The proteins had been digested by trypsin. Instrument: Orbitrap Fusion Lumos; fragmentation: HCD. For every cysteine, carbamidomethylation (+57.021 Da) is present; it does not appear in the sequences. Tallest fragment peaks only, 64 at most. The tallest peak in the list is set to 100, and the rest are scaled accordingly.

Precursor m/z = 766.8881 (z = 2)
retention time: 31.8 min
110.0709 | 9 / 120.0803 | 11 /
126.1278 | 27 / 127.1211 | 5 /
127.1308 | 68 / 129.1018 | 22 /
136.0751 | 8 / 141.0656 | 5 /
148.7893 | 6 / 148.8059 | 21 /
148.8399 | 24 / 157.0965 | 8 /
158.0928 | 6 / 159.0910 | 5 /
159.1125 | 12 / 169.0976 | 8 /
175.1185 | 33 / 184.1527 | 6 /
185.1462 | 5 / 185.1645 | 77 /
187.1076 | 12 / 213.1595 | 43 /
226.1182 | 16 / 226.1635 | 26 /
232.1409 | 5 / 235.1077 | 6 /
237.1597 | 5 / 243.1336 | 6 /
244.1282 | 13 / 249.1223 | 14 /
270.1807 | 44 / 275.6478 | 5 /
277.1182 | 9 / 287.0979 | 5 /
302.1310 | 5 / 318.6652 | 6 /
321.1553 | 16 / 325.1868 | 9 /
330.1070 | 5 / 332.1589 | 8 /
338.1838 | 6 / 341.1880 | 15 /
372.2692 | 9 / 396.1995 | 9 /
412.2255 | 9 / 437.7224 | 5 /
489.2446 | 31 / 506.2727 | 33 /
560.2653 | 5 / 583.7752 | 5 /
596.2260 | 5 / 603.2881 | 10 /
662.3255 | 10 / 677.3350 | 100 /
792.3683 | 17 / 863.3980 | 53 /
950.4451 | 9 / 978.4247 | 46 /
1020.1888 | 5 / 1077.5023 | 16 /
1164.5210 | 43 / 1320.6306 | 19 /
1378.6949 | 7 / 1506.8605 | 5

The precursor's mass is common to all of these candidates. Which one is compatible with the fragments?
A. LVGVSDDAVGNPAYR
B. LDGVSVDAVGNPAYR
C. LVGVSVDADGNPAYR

LVGVSVDADGNPAYR (C). The matched b and y ions number 9 for A, 4 for B and 12 for C.

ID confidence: secure
Peak labels: 175.1185 = y1, 338.1838 = y2, 506.2727 = y4, 677.3350 = y6, 792.3683 = y7, 863.3980 = y8, 978.4247 = y9, 1077.5023 = y10, 1164.5210 = y11, 1320.6306 = y13, 213.1595 = b2, 270.1807 = b3, 158.0928 = y1-NH3, 321.1553 = y2-NH3, 489.2446 = y4-NH3, 603.2881 = y5-NH3, 185.1645 = a2, 129.1018 = internal-VG-CO, 157.0965 = internal-VG, 159.1125 = internal-VS-CO, 169.0976 = internal-PA, 187.1076 = internal-VS, 226.1182 = internal-GVS-H2O, 235.1077 = internal-AY, 244.1282 = internal-GVS, 287.0979 = internal-DGN, 332.1589 = internal-PAY, 136.0751 = imm(Y)